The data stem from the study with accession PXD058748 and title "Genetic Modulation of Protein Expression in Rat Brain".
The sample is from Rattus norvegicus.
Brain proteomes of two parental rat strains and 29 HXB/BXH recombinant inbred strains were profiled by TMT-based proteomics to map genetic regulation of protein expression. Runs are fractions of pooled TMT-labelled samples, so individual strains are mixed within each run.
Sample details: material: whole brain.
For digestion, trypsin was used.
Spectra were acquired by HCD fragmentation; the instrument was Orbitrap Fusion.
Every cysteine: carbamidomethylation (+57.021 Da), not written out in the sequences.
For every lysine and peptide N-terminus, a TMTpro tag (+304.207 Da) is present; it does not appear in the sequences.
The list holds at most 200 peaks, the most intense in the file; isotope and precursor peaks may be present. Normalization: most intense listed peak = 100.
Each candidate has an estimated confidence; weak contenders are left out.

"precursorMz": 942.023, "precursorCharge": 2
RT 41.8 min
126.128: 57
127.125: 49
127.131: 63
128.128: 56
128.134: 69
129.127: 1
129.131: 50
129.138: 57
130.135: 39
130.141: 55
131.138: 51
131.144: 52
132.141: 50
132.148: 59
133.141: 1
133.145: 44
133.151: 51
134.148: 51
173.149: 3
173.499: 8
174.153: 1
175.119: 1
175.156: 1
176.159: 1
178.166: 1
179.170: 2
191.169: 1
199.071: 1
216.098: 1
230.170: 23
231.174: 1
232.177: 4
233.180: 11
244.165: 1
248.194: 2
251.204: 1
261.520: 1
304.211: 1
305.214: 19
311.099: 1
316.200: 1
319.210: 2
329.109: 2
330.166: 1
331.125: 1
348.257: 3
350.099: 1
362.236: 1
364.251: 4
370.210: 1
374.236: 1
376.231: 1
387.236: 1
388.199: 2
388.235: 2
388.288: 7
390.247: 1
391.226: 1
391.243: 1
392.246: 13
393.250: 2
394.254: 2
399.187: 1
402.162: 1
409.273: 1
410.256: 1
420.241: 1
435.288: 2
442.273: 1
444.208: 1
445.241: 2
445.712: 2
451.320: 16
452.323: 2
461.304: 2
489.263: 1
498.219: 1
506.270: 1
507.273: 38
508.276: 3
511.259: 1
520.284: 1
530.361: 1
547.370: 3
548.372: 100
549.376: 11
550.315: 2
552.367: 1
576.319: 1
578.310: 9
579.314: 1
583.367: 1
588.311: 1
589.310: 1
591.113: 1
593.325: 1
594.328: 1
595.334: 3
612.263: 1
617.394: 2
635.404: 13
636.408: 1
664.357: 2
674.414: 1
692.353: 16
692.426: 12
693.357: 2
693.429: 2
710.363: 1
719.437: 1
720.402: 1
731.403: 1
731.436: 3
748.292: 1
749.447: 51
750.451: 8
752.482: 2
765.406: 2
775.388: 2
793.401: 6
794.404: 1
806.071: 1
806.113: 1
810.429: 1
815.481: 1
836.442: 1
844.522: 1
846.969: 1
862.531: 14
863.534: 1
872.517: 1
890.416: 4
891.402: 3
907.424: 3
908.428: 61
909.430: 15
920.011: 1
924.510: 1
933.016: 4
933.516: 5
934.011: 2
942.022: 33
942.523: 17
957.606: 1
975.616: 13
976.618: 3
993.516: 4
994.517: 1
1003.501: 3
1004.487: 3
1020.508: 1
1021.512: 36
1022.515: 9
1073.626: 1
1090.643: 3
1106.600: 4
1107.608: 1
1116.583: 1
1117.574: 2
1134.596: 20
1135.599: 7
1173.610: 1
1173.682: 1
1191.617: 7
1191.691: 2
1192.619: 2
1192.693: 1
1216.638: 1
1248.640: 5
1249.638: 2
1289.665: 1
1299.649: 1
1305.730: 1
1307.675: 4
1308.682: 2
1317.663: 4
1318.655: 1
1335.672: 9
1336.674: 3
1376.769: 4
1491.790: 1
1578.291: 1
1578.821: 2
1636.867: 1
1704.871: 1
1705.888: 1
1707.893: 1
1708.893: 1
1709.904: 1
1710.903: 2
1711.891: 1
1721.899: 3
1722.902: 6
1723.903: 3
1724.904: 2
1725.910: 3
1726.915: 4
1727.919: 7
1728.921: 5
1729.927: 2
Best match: SDANTDLIGGSPK
Est. probability: 99%
Mods: only the fixed ones
Intensity explained: 89%
Bond coverage: 12 of 12
Protein match: Monocarboxylate transporter 1 (Slc16a1, P53987)
Location: 220-232
Species: Rattus norvegicus
Precursor neutral mass: 1882.031 Da
Stretches of unproven order: none
Ions assigned: reporter ion 126.128, reporter ion 127.125, reporter ion 127.131, reporter ion 128.128, reporter ion 128.134, reporter ion 129.127, reporter ion 129.131, reporter ion 129.138, reporter ion 130.135, reporter ion 130.141, reporter ion 131.138, reporter ion 131.144, reporter ion 132.141, reporter ion 132.148, reporter ion 133.141, reporter ion 133.145, reporter ion 133.151, reporter ion 134.148, int NT 216.098, whole tag 305.214, int TDL 330.166, int NTD 331.125, a1 364.251, b1 392.246, b1 13C 393.250, int DANT 402.162, int NTDL 444.208, y1 451.320, y1 13C 452.323, b2-H2O 489.263, b2 507.273, b2 13C 508.276, y2-H2O 530.361, y2 548.372, y2 13C 549.376, a3 550.315, b3 578.310, b3 13C 579.314, y3-H2O 617.394, y3 635.404, y3 13C 636.408, a4 664.357, y4-H2O 674.414, b4 692.353, y4 692.426, b4 13C 693.357, y4 13C 693.429, y5-H2O 731.436, y5 749.447, y5 13C 750.451, a5 765.406, b5-H2O 775.388, b5 793.401, b5 13C 794.404, y6-H2O 844.522, y6 862.531, y6 13C 863.534, b6-H2O 890.416, b6-NH3 891.402, b6 908.428, b6 13C 909.430, prec-H2O++ 933.016, prec-NH3++ 933.516, prec-NH3++ 13C 934.011, prec++ 942.022, prec++ 13C 942.523, y7-H2O 957.606, y7 975.616, y7 13C 976.618, a7 993.516, a7 13C 994.517, b7-H2O 1003.501, b7-NH3 1004.487, b7 1021.512, b7 13C 1022.515, y8 1090.643, a8 1106.600, a8 13C 1107.608, b8-H2O 1116.583, b8-NH3 1117.574, b8 1134.596, b8 13C 1135.599, b9-H2O 1173.610, y9-H2O 1173.682, b9 1191.617, y9 1191.691, b9 13C 1192.619, y9 13C 1192.693, b10 1248.640, b10 13C 1249.638, y10 1305.730, a11 1307.675, a11 13C 1308.682, b11-H2O 1317.663, b11-H2O 13C 1318.655, b11 1335.672, b11 13C 1336.674, y11 1376.769, y12 1491.790